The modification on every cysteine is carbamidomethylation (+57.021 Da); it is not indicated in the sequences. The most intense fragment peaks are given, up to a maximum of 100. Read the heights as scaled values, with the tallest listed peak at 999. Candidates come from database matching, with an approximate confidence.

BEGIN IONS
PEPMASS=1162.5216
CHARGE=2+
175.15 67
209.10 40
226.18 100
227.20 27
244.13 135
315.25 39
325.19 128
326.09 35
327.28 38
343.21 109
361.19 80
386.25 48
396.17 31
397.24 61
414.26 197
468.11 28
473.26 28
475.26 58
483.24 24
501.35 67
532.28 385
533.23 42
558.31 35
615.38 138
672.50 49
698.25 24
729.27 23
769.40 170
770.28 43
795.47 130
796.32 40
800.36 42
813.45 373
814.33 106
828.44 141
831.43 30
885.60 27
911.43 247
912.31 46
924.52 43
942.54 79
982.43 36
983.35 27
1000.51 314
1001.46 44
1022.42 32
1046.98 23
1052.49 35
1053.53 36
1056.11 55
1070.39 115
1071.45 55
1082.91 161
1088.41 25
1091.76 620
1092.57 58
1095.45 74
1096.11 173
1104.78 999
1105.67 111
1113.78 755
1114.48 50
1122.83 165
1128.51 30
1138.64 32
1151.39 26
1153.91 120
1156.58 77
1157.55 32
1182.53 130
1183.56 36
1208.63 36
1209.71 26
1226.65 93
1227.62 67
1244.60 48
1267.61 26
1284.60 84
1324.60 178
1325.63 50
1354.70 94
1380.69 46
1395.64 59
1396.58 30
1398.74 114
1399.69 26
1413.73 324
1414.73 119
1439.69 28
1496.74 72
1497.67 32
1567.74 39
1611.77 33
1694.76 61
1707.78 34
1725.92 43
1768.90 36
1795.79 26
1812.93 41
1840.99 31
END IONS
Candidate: DKVASGGGGVGDGVQEPTT(+79.97)GNWR, probability 70%; DKVASGGGGVGDGVQEPT(+79.97)TGNWR, probability 30%
The fragments leave the site open.
Ions assigned for the first candidate: 1104.78 -> y(22)++ | 1113.78 -> precursor-H3PO4++ | 532.28 -> y(4) | 813.45 -> y(7)-H3PO4 | 1413.73 -> b(16) | 1000.51 -> b(12) | 911.43 -> y(7) | 414.26 -> b(4) | 1324.60 -> y(11) | 1096.11 -> y(22)-H2O++ | 828.44 -> b(10) | 615.38 -> b(7) | 244.13 -> b(2) | 325.19 -> b(3)-H2O | 1414.73 -> b(16) isotope | 1070.39 -> y(9)-H3PO4 | 1398.74 -> y(13)-H3PO4 | 343.21 -> b(3) | 814.33 -> y(6) | 226.18 -> b(2)-H2O | 1226.65 -> y(11)-H3PO4 | 1284.60 -> b(15) | 361.19 -> y(2) | 942.54 -> y(8)-H3PO4 | 1156.58 -> b(14) | 1496.74 -> y(13) | 1227.62 -> y(11)-H3PO4 isotope | 501.35 -> b(5) | 175.15 -> y(1) | 397.24 -> b(4)-NH3 | 1694.76 -> b(19)-H3PO4 | 1395.64 -> b(16)-H2O | 475.26 -> y(3) | 1071.45 -> y(9)-H3PO4 isotope | 1056.11 -> y(22)-H3PO4++ | 1325.63 -> y(11) isotope | 672.50 -> b(8) | 386.25 -> a(4) | 912.31 -> y(7) isotope | 1001.46 -> b(12) isotope | 1725.92 -> y(18)-H3PO4 | 800.36 -> a(10) | 533.23 -> y(4) isotope | 1812.93 -> y(19)-H3PO4 | 315.25 -> a(3) | 558.31 -> b(6) | 1138.64 -> b(14)-H2O | 1022.42 -> y(8)-H2O | 1157.55 -> b(14) isotope | 396.17 -> b(4)-H2O | 1439.69 -> y(12) | 473.26 -> a(5) | 885.60 -> b(11) | 1151.39 -> y(9)-NH3 | 1399.69 -> y(13)-H3PO4 isotope | 483.24 -> b(5)-H2O | 729.27 -> b(9)

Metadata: The sample was prepared from Homo sapiens. Sample details: material: purified recombinant Drp1 protein; extract: in-gel trypsin digest. MS instrument: Orbitrap Fusion. Fragment masses are of low resolution, good to about 0.5 m/z.